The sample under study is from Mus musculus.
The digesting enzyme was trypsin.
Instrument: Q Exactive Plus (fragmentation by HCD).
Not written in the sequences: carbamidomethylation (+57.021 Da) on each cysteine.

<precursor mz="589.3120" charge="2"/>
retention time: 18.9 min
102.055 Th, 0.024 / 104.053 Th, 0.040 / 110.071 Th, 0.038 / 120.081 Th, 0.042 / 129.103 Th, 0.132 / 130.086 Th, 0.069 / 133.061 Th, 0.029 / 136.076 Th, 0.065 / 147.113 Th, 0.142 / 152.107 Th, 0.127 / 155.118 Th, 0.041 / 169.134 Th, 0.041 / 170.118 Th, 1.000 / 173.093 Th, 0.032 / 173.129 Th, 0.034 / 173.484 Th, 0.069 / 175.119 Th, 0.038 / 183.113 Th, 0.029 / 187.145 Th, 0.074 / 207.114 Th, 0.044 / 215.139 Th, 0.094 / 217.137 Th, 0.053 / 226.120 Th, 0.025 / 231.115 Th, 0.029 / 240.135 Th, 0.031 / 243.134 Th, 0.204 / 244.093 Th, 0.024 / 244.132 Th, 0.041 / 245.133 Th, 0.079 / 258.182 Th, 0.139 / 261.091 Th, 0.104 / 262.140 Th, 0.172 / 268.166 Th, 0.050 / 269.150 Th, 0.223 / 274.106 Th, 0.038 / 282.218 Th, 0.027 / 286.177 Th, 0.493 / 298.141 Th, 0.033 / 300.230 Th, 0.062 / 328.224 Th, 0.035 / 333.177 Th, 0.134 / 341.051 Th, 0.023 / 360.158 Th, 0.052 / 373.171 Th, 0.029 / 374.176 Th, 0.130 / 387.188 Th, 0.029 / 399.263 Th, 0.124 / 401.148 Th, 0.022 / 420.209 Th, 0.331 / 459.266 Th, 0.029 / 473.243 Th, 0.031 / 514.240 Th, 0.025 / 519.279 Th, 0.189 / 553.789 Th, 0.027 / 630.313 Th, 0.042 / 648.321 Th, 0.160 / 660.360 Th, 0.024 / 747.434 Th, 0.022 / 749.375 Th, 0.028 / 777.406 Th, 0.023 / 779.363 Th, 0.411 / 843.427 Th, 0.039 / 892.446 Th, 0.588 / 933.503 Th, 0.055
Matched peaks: 147.11 y_1 +K, 262.14 y_2 +D, 333.18 y_3 +A, 420.21 y_4 +S, 519.28 y_5 +V, 648.32 y_6 +E, 779.36 y_7 +M, 892.45 y_8 +L, 553.79 y_9++ +K[+86.0368], 286.18 b_2 +AK[+86.0368], 399.26 b_3 +L, 129.10 y_1-H2O, 130.09 y_1-NH3, 244.13 y_2-H2O, 630.31 y_6-H2O, 268.17 b_2-H2O, 269.15 b_2-NH3, 258.18 a_2, 217.14 internal LM-CO, 245.13 internal LM, 261.09 internal ME, 274.11 internal SAD, 300.23 internal K[+86.0368]L-CO, 328.22 internal K[+86.0368]L, 360.16 internal MEV, 373.17 internal VSAD, 374.18 internal LME, 387.19 internal EVSA, 459.27 internal K[+86.0368]LM, 473.24 internal LMEV, 102.06 E immonium, 104.05 M immonium
Peptide call: AK[+86.0368]LMEVSADK, probability 90%
Chemical formula: C50H88N12O18S
Calculated monoisotopic mass: 1176.6060 Da
Explained intensity: 63%
Cleavages seen: 9 of 9
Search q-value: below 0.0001
Source protein: Lupus La protein homolog (Ssb, P32067)
Location: 77-86
Taxon: Mus musculus
Precursor neutral mass: 1176.609 Da
Stretches of unproven order: none